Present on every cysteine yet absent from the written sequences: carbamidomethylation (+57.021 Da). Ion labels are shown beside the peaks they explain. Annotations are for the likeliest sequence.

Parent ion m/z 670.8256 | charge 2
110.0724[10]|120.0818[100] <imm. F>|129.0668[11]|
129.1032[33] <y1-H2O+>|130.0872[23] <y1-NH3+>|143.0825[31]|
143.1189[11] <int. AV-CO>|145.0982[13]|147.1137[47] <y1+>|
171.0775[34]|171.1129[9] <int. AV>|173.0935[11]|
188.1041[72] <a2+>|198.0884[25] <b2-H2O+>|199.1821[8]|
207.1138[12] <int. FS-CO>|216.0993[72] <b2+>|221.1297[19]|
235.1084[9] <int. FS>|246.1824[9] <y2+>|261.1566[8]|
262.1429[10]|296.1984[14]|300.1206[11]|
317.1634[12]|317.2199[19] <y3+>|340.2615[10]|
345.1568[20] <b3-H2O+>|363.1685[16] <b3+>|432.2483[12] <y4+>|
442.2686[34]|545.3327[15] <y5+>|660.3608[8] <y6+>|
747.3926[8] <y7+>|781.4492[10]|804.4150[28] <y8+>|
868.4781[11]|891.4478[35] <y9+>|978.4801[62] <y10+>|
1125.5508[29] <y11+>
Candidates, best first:
1. NTFSSGSDLN(deam)AVK	99%
Modifications: deamidation on N10
Calculated mass: 1339.6256 Da
Error: +8.3 ppm
Source protein: Ethylmalonyl-CoA decarboxylase (ECHDC1, Q9NTX5)
Location: 109-121
Protein's organism: Homo sapiens
Observed mass: 1339.637 Da
Residues whose order the peaks leave open: N1-T2

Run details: The specimen is from Homo sapiens. Recorded for this sample: method: Q Exactive, LC-MS/MS. Proteolysis: trypsin. For these spectra the fragmentation method was HCD.